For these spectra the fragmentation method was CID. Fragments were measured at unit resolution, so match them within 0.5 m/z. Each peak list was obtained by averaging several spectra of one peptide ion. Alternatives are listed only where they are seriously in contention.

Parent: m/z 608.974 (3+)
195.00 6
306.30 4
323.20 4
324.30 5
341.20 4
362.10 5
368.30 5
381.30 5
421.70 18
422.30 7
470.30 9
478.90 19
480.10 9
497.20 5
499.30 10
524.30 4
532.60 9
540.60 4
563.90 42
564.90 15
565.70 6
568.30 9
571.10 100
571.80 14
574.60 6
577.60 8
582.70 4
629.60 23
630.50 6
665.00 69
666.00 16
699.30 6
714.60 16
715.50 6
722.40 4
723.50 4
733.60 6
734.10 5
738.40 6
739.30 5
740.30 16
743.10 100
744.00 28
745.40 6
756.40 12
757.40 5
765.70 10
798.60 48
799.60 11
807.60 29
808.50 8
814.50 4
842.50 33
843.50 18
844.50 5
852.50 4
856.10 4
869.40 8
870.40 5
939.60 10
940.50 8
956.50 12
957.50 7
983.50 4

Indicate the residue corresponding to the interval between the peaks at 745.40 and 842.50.
Taking the difference yields 97.10, in agreement with proline (P), residue mass 97.05.

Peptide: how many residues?
Length: 18 residues.

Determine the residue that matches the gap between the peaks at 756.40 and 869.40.
It works out to 113.00, which fits leucine or isoleucine (L/I) (residue mass 113.08).

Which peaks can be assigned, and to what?
y15^2 = 743.10, y17^3 = 571.10, y13^2 = 665.00, y16-18^2 = 798.60, y11^2 = 563.90, y8 = 842.50, y16^2 = 807.60, y12^2 = 629.60, y9^2 = 478.90, y8^2 = 421.70, y8 M+1 = 843.50, y14^2 = 714.60, b8 = 756.40, y9 = 956.50, y5 = 499.30, b6 = 568.30, b9 = 869.40, y9 M+1 = 957.50, b7 = 699.30, b8-18 = 738.40, y7 = 745.40, b9 M+1 = 870.40, b5 = 497.20, b8 M+1 = 757.40, y4 = 362.10, b10 = 983.50, b3 = 341.20, b3-18 = 323.20, y17^2 = 856.10

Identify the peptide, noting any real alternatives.
NPEGVAMGINPFVHGSAK
ID confidence: 0.99
Other candidates: none found

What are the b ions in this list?
b3, b5, b6, b7, b8, b9 and b10.